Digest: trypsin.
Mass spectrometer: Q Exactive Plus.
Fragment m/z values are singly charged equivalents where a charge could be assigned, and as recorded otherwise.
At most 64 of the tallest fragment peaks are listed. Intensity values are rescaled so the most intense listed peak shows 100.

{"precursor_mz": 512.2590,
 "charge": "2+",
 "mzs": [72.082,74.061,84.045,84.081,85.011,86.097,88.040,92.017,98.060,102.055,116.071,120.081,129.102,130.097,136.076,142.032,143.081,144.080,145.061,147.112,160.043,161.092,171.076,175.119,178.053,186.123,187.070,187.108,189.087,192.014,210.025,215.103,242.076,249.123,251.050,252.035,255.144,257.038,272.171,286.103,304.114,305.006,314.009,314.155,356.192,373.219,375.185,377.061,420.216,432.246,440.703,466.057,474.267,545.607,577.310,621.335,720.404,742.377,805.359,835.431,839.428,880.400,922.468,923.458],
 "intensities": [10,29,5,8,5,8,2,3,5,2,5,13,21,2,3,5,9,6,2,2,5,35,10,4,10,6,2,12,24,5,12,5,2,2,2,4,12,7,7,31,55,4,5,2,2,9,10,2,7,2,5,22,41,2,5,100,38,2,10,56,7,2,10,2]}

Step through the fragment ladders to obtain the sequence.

Precursor m/z 512.2590, charge 2+, neutral mass 1022.503 Da.

y series, reading in from the C-terminus, initial value water plus a proton (19.018):
y1 175.119: +156.101 = R
y2 272.171: +97.052 = P
y3 373.219: +101.048 = T
y4 474.267: +101.048 = T
y5 621.335: +147.068 = F
y6 720.404: +99.069 = V
y7 835.431: +115.027 = D
y8 922.468: +87.037 = S
From the final y ion to the whole peptide (MH+): 101.04 = T

b series | from N-terminus | start H+ (1.007):
b2 189.087: +188.080 = possibly G + M, or S + T (order not shown)
b3 304.114: +115.027 = D

Result: TSDVFTTPR, 1022.503 Da (calculated).

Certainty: 0.99
Marked peaks: 621.335 -> y_5, 835.431 -> y_7, 304.114 -> b_3, 474.267 -> y_4, 720.404 -> y_6, 161.092 -> a_2, 286.103 -> b_3-H2O, 74.061 -> a_1, 189.087 -> b_2, 120.081 -> imm(F), 255.144 -> y_2-NH3, 187.108 -> int. DV-CO, 72.082 -> imm(V), 922.468 -> y_8, 171.076 -> b_2-H2O, 373.219 -> y_3, 272.171 -> y_2, 215.103 -> int. DV, 175.119 -> y_1, 249.123 -> int. FT, 356.192 -> y_3-NH3, 88.040 -> imm(D)